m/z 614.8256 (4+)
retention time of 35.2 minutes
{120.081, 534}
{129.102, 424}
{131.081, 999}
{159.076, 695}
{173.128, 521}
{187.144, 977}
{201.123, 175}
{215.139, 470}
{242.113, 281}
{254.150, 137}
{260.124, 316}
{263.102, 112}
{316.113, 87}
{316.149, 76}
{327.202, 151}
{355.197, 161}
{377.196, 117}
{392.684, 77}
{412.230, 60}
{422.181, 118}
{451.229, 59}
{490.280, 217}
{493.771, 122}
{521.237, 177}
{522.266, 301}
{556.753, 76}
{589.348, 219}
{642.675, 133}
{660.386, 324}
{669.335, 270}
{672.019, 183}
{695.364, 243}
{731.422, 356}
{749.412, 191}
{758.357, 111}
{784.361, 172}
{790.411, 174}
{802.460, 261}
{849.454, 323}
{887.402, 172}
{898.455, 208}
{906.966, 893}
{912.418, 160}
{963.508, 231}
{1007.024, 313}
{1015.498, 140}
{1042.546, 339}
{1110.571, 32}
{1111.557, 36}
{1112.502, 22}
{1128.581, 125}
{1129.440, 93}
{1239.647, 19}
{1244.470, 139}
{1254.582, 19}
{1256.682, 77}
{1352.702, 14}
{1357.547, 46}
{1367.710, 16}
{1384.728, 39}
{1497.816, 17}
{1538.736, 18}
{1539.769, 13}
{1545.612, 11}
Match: SATLASIDAELQKLKEMTNHQK
Conf.: 99%
Modified residues: none; Formula: C104H178N30O36S; Mass error: -0.3 ppm; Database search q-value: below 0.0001; From protein: Kinesin-1 heavy chain (KIF5B, P33176); Protein positions: 527-548; Taxon: Homo sapiens; Precursor neutral mass: 2455.273 Da; Stretches of unproven order: S1-A2, A9-E10, M17-N19, H20-K22
Annotation:
{120.081, 534} [n/a]
{129.102, 424} [y1-H2O]
{131.081, 999} [a2]
{159.076, 695} [b2]
{173.128, 521} [internal SI-CO]
{187.144, 977} [internal TL-CO]
{201.123, 175} [internal SI]
{215.139, 470} [internal TL]
{242.113, 281} [b3-H2O]
{254.150, 137} [n/a]
{260.124, 316} [b3]
{263.102, 112} [n/a]
{316.113, 87} [internal DAE]
{316.149, 76} [internal SID]
{327.202, 151} [n/a]
{355.197, 161} [b4-H2O]
{377.196, 117} [n/a]
{392.684, 77} [n/a]
{412.230, 60} [y3]
{422.181, 118} [n/a]
{451.229, 59} [n/a]
{490.280, 217} [n/a]
{493.771, 122} [n/a]
{521.237, 177} [n/a]
{522.266, 301} [n/a]
{556.753, 76} [n/a]
{589.348, 219} [n/a]
{642.675, 133} [y16+++]
{660.386, 324} [n/a]
{669.335, 270} [n/a]
{672.019, 183} [n/a]
{695.364, 243} [y18+++]
{731.422, 356} [n/a]
{749.412, 191} [y12++]
{758.357, 111} [y6]
{784.361, 172} [n/a]
{790.411, 174} [n/a]
{802.460, 261} [n/a]
{849.454, 323} [y14++]
{887.402, 172} [y7]
{898.455, 208} [y15-NH3++]
{906.966, 893} [y15++]
{912.418, 160} [n/a]
{963.508, 231} [y16++]
{1007.024, 313} [y17++]
{1015.498, 140} [y8]
{1042.546, 339} [y18++]
{1110.571, 32} [y9-H2O]
{1111.557, 36} [y9-NH3]
{1112.502, 22} [n/a]
{1128.581, 125} [y9]
{1129.440, 93} [n/a]
{1239.647, 19} [y10-NH3]
{1244.470, 139} [n/a]
{1254.582, 19} [n/a]
{1256.682, 77} [y10]
{1352.702, 14} [n/a]
{1357.547, 46} [n/a]
{1367.710, 16} [y11-NH3]
{1384.728, 39} [y11]
{1497.816, 17} [y12]
{1538.736, 18} [n/a]
{1539.769, 13} [n/a]
{1545.612, 11} [n/a]

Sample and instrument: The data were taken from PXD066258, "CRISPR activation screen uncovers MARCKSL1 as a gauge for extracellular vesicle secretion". Sample from Homo sapiens. The sample was digested using trypsin. Ions fragmented via HCD.